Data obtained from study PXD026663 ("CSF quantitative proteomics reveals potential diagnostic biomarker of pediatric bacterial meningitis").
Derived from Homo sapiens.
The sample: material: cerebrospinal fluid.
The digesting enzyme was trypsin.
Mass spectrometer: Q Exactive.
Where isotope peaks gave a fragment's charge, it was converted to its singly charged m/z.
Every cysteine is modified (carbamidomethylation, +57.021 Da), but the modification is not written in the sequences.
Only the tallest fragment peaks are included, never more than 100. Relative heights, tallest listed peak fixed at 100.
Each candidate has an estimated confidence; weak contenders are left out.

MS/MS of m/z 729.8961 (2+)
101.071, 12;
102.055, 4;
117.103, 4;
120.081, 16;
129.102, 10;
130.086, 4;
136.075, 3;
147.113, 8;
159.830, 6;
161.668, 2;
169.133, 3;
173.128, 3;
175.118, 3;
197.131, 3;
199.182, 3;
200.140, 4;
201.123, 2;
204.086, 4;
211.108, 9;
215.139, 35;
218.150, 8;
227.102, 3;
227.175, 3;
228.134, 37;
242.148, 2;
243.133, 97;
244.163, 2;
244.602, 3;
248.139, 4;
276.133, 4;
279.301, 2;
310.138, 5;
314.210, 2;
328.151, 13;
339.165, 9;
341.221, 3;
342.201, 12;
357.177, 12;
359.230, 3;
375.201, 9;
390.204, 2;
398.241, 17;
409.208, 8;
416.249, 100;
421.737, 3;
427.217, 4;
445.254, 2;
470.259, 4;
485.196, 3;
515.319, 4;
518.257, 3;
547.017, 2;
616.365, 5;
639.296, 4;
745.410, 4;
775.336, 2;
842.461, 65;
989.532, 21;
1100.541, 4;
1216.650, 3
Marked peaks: 147.113 (y1 +K), 218.150 (y2 +A), 416.249 (y4 +PT), 515.319 (y5 +V), 616.365 (y6 +T), 745.410 (y7 +E), 842.461 (y8 +P), 421.737 (y8^2+), 989.532 (y9 +F), 1216.650 (y11 +VQ), 243.133 (b2 +IE), 342.201 (b3 +V), 470.259 (b4 +Q), 129.102 (y1-18), 130.086 (y1-17), 200.140 (y2-18), 201.123 (y2-17), 398.241 (y4-18), 215.139 (a2), 314.210 (a3), 227.102 (internal PE), 228.134 (internal VQ), 248.139 (internal QF-28), 276.133 (internal QF), 310.138 (internal PET-18), 328.151 (internal PET), 339.165 (internal EVQ-18), 357.177 (internal EVQ), 375.201 (internal VQF), 427.217 (internal PETV), 101.071 (immonium Q), 102.055 (immonium E), 120.081 (immonium F)
Putative peptide: IEVQFPETVPTAK
Probability: 0.99
Formula: C67H107N15O21
Explained intensity: 85%
Bond coverage: 10 of 12
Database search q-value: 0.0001
Organism: Homo sapiens
Measured neutral mass: 1457.778 Da